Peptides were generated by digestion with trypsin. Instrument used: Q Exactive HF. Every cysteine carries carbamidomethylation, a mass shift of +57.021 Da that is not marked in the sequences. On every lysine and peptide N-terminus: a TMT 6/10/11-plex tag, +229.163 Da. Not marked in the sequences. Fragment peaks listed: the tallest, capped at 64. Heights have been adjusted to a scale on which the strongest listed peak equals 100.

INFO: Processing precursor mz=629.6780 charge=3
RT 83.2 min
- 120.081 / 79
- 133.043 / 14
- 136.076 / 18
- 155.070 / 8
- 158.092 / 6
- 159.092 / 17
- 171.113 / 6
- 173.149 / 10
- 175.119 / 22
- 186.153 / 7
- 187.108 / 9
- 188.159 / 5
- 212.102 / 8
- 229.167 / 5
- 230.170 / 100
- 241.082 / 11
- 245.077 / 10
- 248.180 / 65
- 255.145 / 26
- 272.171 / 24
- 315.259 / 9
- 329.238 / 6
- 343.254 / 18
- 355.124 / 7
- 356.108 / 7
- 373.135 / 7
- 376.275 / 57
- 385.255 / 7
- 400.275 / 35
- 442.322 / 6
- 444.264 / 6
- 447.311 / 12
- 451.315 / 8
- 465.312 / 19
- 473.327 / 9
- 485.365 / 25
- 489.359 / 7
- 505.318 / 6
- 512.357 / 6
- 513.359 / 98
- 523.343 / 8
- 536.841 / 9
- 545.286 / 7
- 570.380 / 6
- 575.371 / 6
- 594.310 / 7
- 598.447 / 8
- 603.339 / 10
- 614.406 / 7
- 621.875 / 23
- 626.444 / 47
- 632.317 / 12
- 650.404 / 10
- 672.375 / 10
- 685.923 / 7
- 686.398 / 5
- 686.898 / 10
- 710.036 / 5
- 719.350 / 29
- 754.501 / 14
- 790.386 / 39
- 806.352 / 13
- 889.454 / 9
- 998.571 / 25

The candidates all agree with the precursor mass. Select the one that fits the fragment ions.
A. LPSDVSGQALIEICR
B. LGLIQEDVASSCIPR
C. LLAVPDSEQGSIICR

B (LGLIQEDVASSCIPR). How many b and y ions does each candidate match? 2 for A, 14 for B and 3 for C.

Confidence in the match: firm
Identified fragments: 133.043 immonium C(cam) | 158.092 y1-NH3+ | 175.119 y1+ | 230.170 cleaved tag | 255.145 y2-NH3+ | 272.171 y2+ | 315.259 a1+ | 343.254 b1+ | 355.124 internal QED-H2O | 373.135 internal QED | 385.255 y3+ | 400.275 b2+ | 485.365 a3+ | 513.359 b3+ | 545.286 y4+ | 598.447 a4+ | 626.444 b4+ | 632.317 y5+ | 719.350 y6+ | 754.501 b5+ | 790.386 y7+ | 889.454 y8+ | 998.571 b7+